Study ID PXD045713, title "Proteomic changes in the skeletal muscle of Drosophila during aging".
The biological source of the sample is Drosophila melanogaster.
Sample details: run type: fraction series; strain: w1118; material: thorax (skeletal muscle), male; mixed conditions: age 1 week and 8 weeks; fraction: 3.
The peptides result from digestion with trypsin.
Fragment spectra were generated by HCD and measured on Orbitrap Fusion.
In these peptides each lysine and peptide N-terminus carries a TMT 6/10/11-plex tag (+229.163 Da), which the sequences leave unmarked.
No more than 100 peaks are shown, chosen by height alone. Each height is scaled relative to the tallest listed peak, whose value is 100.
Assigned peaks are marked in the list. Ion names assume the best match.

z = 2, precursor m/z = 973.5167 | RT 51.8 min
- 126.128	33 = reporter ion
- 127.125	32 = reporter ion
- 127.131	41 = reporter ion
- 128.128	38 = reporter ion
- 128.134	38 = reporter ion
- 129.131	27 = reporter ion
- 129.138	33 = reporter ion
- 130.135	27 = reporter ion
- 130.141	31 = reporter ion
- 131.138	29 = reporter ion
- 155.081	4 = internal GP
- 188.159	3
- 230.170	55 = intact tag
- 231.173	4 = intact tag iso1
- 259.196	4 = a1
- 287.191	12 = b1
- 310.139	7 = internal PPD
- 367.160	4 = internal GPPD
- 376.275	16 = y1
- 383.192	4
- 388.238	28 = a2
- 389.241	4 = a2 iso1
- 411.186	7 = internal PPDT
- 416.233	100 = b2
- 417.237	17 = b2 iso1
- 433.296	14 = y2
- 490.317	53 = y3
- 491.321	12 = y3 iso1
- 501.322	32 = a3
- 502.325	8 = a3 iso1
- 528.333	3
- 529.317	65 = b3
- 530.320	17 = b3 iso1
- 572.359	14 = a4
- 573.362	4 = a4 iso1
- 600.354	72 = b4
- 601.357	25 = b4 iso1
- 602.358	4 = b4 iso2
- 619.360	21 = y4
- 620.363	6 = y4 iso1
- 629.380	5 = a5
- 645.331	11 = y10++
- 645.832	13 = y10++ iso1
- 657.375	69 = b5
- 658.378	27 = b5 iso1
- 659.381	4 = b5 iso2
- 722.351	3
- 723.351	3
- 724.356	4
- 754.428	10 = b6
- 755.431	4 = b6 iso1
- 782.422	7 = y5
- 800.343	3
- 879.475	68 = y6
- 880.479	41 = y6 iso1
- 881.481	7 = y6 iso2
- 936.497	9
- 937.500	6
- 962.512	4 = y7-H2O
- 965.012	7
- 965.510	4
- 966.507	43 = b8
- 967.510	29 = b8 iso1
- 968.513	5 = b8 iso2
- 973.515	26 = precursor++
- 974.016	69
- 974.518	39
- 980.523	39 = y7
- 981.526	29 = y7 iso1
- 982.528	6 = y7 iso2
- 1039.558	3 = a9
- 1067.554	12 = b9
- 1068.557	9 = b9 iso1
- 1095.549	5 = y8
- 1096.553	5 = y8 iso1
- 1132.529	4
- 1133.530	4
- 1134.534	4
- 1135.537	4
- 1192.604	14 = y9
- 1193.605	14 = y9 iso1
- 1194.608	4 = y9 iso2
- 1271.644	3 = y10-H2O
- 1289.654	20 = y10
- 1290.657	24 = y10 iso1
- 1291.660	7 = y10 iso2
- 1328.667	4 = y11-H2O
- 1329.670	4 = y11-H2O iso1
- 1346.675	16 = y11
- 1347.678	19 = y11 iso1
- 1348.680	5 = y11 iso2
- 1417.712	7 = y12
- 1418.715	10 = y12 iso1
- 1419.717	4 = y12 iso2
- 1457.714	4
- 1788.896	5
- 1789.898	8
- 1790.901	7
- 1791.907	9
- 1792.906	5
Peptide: GEIAGPPDTPYEGGK 99%
Modifications: only the fixed ones
Precursor error: -0.5 ppm
Matched intensity: 88%
Cleavages seen: 14 of 14
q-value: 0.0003
Neutral mass: 1945.019 Da